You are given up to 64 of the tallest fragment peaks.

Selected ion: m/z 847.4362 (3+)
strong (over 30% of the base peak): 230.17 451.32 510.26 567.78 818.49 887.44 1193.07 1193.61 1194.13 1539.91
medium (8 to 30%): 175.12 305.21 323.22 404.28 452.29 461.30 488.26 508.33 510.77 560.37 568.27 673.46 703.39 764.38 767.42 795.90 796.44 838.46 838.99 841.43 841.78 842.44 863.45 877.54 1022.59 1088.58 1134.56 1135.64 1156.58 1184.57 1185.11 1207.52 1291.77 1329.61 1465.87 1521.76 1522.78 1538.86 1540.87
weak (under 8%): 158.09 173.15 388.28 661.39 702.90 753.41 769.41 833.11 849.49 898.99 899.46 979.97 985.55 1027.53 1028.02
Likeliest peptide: [TMTpro]-FSLDTVINPDDRVFEQGGAR
Estimated probability: 90%
Mods: a TMTpro tag on the N-terminus | Calculated monoisotopic mass: 2539.2992 Da | Precursor mass error: -4.9 ppm | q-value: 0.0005 | Protein: Iron-sulfur cluster assembly 2 homolog, mitochondrial (ISCA2, Q86U28) | Species: Homo sapiens
Annotation: y1-NH3 (158.09), y1 (175.12), cleaved tag (305.21), b1 (452.29), y5 (488.26), y10++ (567.78), y7 (764.38), b4 (767.42), prec-H2O+++ (841.43), prec-NH3+++ (841.78), y8 (863.45), y16++ (887.44), y10 (1134.56), y12-NH3 (1329.61), b11 (1521.76)
Probable second peptide in the scan: [TMTpro]-VGVIGFPNVGK[TMTpro] (2+), giving y1 (451.32), b3 (560.37), b4 (673.46), y7 (1022.59), y10 (1291.77)

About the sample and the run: The study covers Homo sapiens and Bos taurus. Sample conditions: strain: Expi293; material: cell line tryptic peptides; treatment: Tris quench. enzyme=trypsin. Instrument = Orbitrap Ascend; fragmentation = HCD.